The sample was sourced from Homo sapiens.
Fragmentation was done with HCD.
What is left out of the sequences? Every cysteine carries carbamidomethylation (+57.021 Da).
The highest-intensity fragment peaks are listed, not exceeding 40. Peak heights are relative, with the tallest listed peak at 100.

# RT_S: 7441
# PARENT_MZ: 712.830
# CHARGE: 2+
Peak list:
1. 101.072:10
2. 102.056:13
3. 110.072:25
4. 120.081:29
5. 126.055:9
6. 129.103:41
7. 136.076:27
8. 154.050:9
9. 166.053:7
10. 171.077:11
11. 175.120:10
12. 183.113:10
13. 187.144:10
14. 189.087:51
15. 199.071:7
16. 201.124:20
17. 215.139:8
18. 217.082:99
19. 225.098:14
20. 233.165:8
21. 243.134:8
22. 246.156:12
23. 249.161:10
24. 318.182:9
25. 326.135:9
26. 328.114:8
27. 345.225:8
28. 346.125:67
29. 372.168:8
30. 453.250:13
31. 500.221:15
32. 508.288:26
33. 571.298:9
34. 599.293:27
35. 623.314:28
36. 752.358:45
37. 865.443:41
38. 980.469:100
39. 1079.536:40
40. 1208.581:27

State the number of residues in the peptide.
Number of residues: 12.

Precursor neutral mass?
It is 1423.645 Da, since (m/z − 1.00728) × 2 gives that value.

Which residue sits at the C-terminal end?
R, that is, arginine.

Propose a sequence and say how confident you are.
SEEVDLEDYVAR [99%]

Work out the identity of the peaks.
102.056 immonium E, 136.076 immonium Y, 175.120 y1, 189.087 a2, 199.071 b2-18, 215.139 int(LE-28), 217.082 b2, 243.134 int(LE), 246.156 y2, 328.114 b3-18, 345.225 y3, 346.125 b3, 508.288 y4, 623.314 y5, 752.358 y6, 865.443 y7, 980.469 y8, 1079.536 y9, 1208.581 y10